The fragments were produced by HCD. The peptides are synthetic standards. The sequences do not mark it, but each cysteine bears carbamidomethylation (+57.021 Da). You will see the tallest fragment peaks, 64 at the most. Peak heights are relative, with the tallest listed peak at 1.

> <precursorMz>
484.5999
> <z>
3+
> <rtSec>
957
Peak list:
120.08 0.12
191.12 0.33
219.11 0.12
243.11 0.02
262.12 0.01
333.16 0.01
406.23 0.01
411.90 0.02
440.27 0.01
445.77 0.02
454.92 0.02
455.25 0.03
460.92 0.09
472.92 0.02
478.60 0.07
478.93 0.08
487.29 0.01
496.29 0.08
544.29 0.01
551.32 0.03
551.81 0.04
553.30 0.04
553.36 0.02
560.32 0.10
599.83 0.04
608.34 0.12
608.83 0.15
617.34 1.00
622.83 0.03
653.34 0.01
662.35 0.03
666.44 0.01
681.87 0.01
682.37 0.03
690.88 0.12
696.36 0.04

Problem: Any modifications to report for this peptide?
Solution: None to report.

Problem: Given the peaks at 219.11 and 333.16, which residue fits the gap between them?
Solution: The spacing comes out at 114.05. That corresponds to asparagine (N), residue mass 114.04.

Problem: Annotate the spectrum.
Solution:
120.08 immonium F
191.12 a2+
219.11 b2+
243.11 NQ internal
262.12 FN internal
333.16 b3+
411.90 y10+++
440.27 y3+
445.77 y7++
460.92 y11+++
478.60 p-H2O+++
478.93 p-NH3+++
487.29 y8-H2O++
496.29 y8++
551.32 y9-H2O++
551.81 y9-NH3++
553.36 y4+
560.32 y9++
608.34 y10-H2O++
608.83 y10-NH3++
617.34 y10++
653.34 b11++
666.44 y5+
681.87 y11-H2O++
682.37 y11-NH3++
690.88 y11++

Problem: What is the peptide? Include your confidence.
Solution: AFNQTSHLIRHK
Chance of being right: 0.99